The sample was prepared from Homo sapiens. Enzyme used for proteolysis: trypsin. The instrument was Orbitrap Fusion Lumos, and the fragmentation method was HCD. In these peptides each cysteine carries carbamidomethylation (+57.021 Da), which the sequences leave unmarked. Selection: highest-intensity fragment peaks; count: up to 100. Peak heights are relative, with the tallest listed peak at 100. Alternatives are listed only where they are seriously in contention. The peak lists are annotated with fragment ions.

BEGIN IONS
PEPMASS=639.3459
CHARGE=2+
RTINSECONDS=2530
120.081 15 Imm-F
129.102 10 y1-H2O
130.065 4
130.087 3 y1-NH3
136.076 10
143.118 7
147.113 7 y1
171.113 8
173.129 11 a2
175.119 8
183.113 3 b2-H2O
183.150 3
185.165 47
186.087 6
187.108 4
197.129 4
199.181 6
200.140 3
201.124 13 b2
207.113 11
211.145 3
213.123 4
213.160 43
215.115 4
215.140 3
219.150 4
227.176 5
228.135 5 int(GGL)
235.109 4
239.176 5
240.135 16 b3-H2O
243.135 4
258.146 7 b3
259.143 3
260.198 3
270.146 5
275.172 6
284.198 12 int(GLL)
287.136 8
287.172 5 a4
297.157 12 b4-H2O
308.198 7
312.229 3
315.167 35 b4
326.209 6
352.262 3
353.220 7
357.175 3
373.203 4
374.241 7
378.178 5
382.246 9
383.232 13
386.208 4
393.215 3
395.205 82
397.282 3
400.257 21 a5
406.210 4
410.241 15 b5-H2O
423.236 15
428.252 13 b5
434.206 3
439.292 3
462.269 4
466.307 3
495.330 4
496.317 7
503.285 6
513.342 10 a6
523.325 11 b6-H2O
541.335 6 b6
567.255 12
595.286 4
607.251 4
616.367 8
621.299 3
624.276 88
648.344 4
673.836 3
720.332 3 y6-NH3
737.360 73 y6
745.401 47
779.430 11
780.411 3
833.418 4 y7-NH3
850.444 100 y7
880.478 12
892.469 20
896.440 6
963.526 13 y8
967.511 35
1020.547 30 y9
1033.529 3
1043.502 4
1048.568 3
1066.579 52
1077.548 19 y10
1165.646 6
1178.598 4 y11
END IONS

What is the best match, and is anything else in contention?
VTGGLLQFEADK 90%